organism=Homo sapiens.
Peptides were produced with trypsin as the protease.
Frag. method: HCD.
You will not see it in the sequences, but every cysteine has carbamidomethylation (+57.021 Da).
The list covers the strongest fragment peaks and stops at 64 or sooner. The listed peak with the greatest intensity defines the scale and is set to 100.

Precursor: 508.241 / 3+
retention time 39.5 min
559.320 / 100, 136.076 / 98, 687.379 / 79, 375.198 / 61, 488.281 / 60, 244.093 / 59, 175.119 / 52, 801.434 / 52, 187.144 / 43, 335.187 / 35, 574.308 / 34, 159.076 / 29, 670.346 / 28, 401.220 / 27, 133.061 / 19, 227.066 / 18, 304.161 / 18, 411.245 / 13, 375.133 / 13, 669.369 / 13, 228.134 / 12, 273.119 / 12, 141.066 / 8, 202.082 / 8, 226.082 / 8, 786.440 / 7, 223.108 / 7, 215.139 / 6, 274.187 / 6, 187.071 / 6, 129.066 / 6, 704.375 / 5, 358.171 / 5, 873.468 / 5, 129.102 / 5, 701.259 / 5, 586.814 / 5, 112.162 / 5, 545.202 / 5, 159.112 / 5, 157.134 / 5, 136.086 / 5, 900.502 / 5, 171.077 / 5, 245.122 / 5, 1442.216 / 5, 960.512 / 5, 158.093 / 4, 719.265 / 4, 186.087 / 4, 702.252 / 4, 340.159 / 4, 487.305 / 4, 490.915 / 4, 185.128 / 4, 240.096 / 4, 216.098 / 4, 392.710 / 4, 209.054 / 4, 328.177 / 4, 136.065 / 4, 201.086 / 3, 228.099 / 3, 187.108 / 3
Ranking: {"DQMSTSSVQALAER": "99%"}
Modified residues: none
Chemical formula: C60H103N19O25S
Protein: Syntaxin-6 (STX6, O43752)
Residues: 104-117
Taxon: Homo sapiens
Labelled peaks:
157.134,internal AL-CO
158.093,y1-NH3
159.112,internal SV-CO
175.119,y1
185.128,internal AL
187.108,internal SV
201.086,internal AE
216.098,a2
226.082,b2-H2O
227.066,b2-NH3
228.134,internal VQ
244.093,b2
304.161,y2
335.187,y6-H2O^2
358.171,y3-NH3
375.133,b3
375.198,y3
488.281,y4
545.202,b5-H2O
559.320,y5
669.369,y6-H2O
670.346,y6-NH3
687.379,y6
719.265,b7-H2O
786.440,y7
960.512,y9